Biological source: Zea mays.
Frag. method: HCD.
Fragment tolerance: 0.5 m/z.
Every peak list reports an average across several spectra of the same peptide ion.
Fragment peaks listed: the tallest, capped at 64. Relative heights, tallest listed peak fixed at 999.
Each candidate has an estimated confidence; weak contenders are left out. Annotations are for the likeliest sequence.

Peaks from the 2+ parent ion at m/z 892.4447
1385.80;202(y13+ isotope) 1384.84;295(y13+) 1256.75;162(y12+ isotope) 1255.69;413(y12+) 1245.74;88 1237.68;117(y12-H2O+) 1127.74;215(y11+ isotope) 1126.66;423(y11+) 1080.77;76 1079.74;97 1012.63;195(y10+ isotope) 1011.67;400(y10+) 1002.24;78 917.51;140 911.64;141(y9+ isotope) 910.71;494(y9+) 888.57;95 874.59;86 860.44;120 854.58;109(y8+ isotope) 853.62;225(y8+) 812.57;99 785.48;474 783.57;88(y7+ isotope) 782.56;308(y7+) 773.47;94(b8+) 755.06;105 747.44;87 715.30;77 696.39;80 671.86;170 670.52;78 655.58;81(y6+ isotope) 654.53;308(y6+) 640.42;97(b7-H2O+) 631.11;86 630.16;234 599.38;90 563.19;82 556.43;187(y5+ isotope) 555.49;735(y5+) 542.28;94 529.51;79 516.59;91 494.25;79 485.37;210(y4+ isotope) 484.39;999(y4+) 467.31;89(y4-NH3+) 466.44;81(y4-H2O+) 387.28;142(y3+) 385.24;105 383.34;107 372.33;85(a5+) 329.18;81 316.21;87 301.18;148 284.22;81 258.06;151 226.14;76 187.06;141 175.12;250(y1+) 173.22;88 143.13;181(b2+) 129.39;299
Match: AAAGEEEDTGAQVAPIVR
Estimated probability: 99%
Mods: none
Molecular formula: C74H122N22O29
Calculated mass: 1782.8748 Da
Explained intensity: 64%
Residues whose order the peaks leave open: A3-E5, I16-V17